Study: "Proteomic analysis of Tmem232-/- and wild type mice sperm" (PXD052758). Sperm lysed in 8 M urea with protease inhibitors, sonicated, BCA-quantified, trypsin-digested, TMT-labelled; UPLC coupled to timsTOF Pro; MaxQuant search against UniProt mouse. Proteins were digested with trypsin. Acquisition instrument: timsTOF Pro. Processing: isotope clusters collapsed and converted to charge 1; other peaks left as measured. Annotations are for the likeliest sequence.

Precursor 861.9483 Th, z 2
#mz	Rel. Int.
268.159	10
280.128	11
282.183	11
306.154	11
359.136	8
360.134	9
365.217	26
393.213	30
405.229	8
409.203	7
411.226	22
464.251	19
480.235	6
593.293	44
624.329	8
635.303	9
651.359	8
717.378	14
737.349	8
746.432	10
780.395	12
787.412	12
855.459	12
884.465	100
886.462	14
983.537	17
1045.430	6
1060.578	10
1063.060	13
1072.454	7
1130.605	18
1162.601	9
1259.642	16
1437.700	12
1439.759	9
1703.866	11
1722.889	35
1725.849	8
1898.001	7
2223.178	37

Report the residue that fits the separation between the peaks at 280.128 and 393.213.
With a residue mass of 113.084, leucine or isoleucine (L/I) matches the gap of 113.085.

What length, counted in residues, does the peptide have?
Residue count: 16.

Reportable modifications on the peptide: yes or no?
Affirmative: cyclisation to pyroglutamate on the N-terminus.

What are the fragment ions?
y3+ at 409.203 | y7+ at 787.412 | y8+ at 884.465 | y9+ at 983.537 | y10+ at 1130.605 | y11+ at 1259.642 | b3+ at 280.128 | b4+ at 393.213 | b5+ at 464.251 | b6+ at 593.293 | a4+ at 365.217 | precursor+ at 1722.889 | int. APL at 282.183 | int. PAH at 306.154 | int. PLAE at 411.226

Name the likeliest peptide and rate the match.
[Gln->pyro-Glu]-QAPLAEFVPAHVAFDK (confidence 0.99)

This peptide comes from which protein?
EF-hand domain-containing protein 1 (Efhc1, Q9D9T8), residues 79 to 94.

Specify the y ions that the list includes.
y3, y7, y8, y9, y10 and y11.